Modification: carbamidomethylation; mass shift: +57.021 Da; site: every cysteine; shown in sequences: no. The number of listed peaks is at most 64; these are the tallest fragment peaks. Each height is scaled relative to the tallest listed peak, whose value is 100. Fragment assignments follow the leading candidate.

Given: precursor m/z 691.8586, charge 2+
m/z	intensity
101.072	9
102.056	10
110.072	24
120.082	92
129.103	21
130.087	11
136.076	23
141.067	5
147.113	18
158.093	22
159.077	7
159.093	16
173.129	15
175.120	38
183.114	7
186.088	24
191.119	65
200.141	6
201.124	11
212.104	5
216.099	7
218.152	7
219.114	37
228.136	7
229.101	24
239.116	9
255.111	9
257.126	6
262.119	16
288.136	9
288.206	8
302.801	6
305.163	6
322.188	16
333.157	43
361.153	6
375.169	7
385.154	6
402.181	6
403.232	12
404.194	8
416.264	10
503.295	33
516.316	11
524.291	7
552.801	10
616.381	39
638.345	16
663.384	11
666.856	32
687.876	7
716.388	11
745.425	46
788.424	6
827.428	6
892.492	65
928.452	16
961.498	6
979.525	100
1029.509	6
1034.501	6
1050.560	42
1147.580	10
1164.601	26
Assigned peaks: 175.120 -> y1 +R, 288.206 -> y2 +L, 416.264 -> y3 +Q, 503.295 -> y4 +S, 616.381 -> y5 +L, 745.425 -> y6 +E, 892.492 -> y7 +F, 979.525 -> y8 +S, 1050.560 -> y9 +A, 1164.601 -> y10 +N, 219.114 -> b2 +AF, 333.157 -> b3 +N, 404.194 -> b4 +A, 158.093 -> y1-NH3, 1147.580 -> y10-NH3, 191.119 -> a2, 305.163 -> a3, 141.067 -> AS-H2O internal, 159.077 -> AS internal, 173.129 -> LS-CO internal, 183.114 -> LS-H2O internal, 186.088 -> NA internal, 201.124 -> LS internal, 216.099 -> SQ internal, 262.119 -> FN internal, 101.072 -> Imm-Q, 102.056 -> Imm-E, 120.082 -> Imm-F
Peptide: AFNASFELSQLR (confidence 99%)
PTMs: none
Chemical formula: C62H95N17O19
Precursor error: +2.6 ppm
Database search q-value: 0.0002
Neutral mass: 1381.703 Da
Order not fixed by the main ion series: A1-F2

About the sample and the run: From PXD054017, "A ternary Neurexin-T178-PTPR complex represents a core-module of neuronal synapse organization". Organisms in this study: Mus musculus and Rattus norvegicus. Protease for the digest: trypsin. Peptide fragmentation: HCD.